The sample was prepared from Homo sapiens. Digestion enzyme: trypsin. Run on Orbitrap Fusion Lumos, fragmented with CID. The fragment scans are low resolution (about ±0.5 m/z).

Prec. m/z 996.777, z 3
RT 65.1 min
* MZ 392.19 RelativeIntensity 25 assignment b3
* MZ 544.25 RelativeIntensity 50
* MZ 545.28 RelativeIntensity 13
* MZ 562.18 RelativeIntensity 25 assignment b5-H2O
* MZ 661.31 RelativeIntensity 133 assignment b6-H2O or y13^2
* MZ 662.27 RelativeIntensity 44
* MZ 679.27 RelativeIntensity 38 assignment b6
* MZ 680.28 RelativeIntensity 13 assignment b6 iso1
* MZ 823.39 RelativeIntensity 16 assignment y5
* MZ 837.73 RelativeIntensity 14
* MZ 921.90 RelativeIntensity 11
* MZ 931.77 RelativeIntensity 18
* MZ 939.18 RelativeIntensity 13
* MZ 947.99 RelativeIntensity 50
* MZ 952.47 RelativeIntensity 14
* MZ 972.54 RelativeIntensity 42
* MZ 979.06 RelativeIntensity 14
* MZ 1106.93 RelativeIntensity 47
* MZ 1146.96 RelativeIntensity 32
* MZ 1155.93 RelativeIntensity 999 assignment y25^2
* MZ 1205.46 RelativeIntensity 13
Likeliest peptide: (+42.01)-ADYSTVPPPS(+79.97)SGSAGGGGGGGGGGGVNDAFK(+229.16)
How sure: 20%
Other candidates: (+42.01)-ADYSTVPPPSS(+79.97)GSAGGGGGGGGGGGVNDAFK(+229.16) (20%); (+42.01)-ADYSTVPPPSSGS(+79.97)AGGGGGGGGGGGVNDAFK(+229.16) (15%)
Localization is not certain.
Precursor neutral mass: 2987.309 Da